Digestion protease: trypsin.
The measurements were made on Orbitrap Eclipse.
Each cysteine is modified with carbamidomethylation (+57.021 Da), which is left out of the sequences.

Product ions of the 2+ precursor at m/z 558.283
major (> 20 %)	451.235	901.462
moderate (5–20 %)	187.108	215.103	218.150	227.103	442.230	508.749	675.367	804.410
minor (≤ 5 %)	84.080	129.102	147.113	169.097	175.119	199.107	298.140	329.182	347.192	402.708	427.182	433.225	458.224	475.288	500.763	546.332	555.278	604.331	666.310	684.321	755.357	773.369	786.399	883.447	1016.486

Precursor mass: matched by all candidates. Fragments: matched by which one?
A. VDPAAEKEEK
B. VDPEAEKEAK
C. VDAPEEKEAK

Which one? B, VDPEAEKEAK.

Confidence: firm
Peak labels: y1 +K at 147.11, y2 +A at 218.15, y3 +E at 347.19, y4 +K at 475.29, y5 +E at 604.33, y6 +A at 675.37, y7 +E at 804.41, y7++ at 402.71, y8 +P at 901.46, y8++ at 451.24, y9 +D at 1016.49, y9++ at 508.75, b2 +VD at 215.10, y1-H2O at 129.10, y3-H2O at 329.18, y7-H2O at 786.40, y8-H2O at 883.45, y8-H2O++ at 442.23, a2 at 187.11, int. PE-CO at 199.11, int. PE at 227.10, int. PEA at 298.14, int. PEAE at 427.18, int. EAEK at 458.22, int. PEAEK at 555.28, int. PEAEKE at 684.32, Imm-K-NH3 at 84.08